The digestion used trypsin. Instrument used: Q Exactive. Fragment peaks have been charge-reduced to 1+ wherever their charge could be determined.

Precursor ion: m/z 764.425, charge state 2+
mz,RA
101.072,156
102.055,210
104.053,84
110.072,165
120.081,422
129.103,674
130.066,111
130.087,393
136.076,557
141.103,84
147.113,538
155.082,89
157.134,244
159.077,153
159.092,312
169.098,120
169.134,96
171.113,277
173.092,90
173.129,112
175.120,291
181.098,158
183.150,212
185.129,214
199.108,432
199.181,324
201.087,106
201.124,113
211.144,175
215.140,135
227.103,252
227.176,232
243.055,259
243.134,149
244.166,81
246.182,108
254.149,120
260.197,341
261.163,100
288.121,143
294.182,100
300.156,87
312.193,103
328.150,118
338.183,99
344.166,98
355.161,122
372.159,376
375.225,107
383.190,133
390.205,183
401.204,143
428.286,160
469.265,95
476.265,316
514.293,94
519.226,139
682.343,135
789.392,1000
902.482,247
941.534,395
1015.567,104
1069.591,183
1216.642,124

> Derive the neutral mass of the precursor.
First m/z − 1.00728, then × 2: 1526.835 Da.

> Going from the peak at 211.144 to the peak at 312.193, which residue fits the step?
Gap: 101.049 | Match: threonine (T) | Residue mass: 101.048

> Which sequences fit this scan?
LPTFGAPEQLVDLK
Assignment confidence: 0.99

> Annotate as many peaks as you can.
101.072: immonium Q, 102.055: immonium E, 120.081: immonium F, 129.103: y1-18, 130.087: y1-17, 147.113: y1, 183.150: a2, 211.144: b2, 260.197: y2, 294.182: b3-18, 312.193: b3, 355.161: internal PEQ, 375.225: y3, 682.343: internal PEQLVD, 941.534: y8, 1069.591: y10

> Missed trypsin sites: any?
No.

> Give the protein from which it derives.
E3 ubiquitin/ISG15 ligase TRIM25 (TRIM25, Q14258), residues 403 to 416.

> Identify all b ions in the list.
b2 and b3.